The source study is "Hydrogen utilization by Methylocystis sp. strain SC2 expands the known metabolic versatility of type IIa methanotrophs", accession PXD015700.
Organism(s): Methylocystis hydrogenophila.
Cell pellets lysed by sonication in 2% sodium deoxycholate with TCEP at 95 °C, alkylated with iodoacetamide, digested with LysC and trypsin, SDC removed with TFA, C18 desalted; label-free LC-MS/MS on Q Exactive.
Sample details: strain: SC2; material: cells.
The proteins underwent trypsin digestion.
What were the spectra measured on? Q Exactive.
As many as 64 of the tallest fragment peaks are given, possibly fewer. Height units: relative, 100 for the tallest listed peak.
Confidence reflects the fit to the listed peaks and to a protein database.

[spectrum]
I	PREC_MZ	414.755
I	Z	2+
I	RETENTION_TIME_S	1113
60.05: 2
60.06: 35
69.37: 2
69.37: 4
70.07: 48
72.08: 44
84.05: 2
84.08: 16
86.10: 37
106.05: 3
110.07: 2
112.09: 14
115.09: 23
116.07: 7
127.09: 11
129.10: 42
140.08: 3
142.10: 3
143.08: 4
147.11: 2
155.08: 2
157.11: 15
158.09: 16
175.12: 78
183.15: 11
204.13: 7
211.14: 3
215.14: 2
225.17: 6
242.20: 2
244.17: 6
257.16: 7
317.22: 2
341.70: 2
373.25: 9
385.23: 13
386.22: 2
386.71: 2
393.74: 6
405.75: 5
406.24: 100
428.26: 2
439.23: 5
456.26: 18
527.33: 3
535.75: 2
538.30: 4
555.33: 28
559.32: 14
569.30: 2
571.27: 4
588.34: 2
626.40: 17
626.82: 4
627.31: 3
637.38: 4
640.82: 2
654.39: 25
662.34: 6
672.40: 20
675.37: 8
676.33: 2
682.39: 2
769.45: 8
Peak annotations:
406.24,precursor-NH3^2
175.12,y1
72.08,imm(V)
86.10,imm(L/I)
555.33,b5
654.39,b6
672.40,y6
456.26,b4
626.40,a6
158.09,y1-NH3
157.11,y1-H2O
559.32,y5
112.09,imm(R-NH3)
373.25,y3
257.16,y2-NH3
439.23,b4-NH3
405.75,precursor-H2O^2
538.30,b5-NH3
527.33,a5
428.26,a4
242.20,a2
84.05,imm(E-H2O)
Best candidate: RIGEVVR - 0.99
Modifications: none
Calculated mass: 827.4977 Da
Backbone bonds with an ion: 5 of 6
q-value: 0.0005
Precursor neutral mass: 827.495 Da